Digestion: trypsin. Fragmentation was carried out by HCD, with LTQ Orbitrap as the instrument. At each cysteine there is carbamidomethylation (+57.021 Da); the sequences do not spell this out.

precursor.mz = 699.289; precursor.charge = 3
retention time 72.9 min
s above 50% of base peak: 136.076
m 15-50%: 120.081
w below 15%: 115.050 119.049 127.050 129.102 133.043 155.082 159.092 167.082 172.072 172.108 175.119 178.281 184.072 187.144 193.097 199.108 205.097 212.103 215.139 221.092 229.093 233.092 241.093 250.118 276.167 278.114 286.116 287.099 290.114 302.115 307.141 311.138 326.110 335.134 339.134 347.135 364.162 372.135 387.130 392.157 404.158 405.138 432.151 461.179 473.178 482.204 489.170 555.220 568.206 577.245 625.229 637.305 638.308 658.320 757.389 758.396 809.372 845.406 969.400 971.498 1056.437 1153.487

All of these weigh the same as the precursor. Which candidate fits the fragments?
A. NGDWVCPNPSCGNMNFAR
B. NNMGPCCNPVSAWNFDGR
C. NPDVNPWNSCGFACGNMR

Answer: A

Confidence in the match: 99%
Matched peaks: {"y1": 175.119, "y5": 638.308, "y7": 809.372, "y8": 969.400, "y9": 1056.437, "y10": 1153.487, "y10²⁺": 577.245, "b2": 172.072, "b3": 287.099, "b4": 473.178, "b5-NH3": 555.220, "internal-CPN": 372.135, "F immonium": 120.081, "C(cam) immonium": 133.043, "W immonium": 159.092}